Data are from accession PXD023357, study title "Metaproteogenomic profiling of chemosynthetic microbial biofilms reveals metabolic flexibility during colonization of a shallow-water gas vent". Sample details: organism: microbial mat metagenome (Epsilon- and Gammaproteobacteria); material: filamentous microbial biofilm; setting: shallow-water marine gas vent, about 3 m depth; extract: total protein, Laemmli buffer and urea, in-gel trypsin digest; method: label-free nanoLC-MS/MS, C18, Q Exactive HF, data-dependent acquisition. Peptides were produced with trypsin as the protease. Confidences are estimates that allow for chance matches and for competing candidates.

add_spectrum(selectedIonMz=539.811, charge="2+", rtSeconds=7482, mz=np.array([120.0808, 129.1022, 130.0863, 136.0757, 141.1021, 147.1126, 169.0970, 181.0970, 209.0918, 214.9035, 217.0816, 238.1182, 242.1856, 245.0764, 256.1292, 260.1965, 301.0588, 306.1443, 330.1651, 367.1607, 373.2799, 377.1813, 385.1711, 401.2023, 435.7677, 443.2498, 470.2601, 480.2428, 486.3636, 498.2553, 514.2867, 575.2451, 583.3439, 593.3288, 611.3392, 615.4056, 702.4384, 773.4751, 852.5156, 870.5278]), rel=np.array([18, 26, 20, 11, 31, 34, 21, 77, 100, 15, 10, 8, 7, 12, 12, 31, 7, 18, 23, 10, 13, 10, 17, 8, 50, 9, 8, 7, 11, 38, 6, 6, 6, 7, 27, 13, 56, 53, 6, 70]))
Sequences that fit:
1. [Gln->pyro-Glu]-QPPASELILK: high
Elemental formula: C50H83N11O15; Calculated mass: 1077.6070 Da; Share of listed intensity explained: 88%; Bond coverage: 8 of 9; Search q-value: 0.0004; Observed mass: 1077.607 Da; Stretches of unproven order: Q1-P2
Peaks accounted for: 209.09: b(2), 181.10: a(2), 870.53: y(8), 702.44: y(6), 773.48: y(7), 435.77: y(8)^2, 498.26: int. PASEL, 147.11: y(1), 260.20: y(2), 141.10: int. PA-28, 611.34: int. PASELI, 129.10: y(1)-18, 330.17: int. SEL, 169.10: int. PA, 130.09: y(1)-17, 306.14: b(3), 385.17: int. PASE, 373.28: y(3), 615.41: y(5), 256.13: int. PAS, 486.36: y(4), 377.18: b(4), 217.08: int. SE, 443.25: int. SELI, 401.20: int. ASEL, 238.12: int. PAS-18, 242.19: y(2)-18, 852.52: y(8)-18, 575.25: b(6)-18